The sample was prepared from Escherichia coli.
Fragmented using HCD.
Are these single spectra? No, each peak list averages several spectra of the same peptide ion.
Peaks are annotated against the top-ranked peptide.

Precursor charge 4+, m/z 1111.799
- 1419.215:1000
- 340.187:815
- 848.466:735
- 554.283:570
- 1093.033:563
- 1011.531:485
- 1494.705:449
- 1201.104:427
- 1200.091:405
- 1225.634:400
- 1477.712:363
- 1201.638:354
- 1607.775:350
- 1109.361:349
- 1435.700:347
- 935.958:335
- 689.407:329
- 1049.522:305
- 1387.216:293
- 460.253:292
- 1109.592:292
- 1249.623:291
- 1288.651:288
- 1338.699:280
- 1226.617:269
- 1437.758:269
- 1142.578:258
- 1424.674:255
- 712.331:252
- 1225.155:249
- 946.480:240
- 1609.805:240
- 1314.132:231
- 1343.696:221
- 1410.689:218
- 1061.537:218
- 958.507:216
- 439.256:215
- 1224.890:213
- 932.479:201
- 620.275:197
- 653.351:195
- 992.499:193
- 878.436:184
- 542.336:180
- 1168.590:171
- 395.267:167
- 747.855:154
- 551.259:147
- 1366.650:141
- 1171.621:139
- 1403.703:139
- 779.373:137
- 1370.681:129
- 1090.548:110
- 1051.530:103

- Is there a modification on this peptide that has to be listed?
  Yes: oxidation on M9 and oxidation on M26.

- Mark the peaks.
  340.187 [int. PIE], 395.267 [b4], 439.256 [int. PIEV], 460.253 [y4], 542.336 [b5], 554.283 [int. PIEVD], 653.351 [int. PIEVDV], 689.407 [b6], 848.466 [y7], 935.958 [y16(2+)], 946.480 [y25(3+)], 992.499 [y17(2+)], 1011.531 [y8], 1049.522 [y18(2+)], 1051.530 [b9], 1093.033 [y19(2+)], 1142.578 [y20(2+)], 1200.091 [y21(2+)], 1225.634 [y10], 1226.617 [y10 isotope], 1249.623 [y22(2+)], 1314.132 [y23(2+)], 1338.699 [y11], 1366.650 [b12], 1370.681 [y24(2+)], 1387.216 [y25-CH4SO(2+)], 1410.689 [y25-NH3(2+)], 1419.215 [y25(2+)], 1437.758 [y12], 1494.705 [b14], 1607.775 [b15], 1609.805 [y14]

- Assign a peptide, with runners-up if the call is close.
  IAPIFFNTM[+15.9949]EDAGALPIEVDVSNLNM[+15.9949]GDVIDVYPYKGEVR - 99%

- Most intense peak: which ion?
  Identity of m/z 1419.215: y25(2+) - the last 25 residues (PIEVDVSNLNMGDVIDVYPYKGEVR), charge 2+.

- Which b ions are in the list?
  b4, b5, b6, b9, b12, b14 and b15.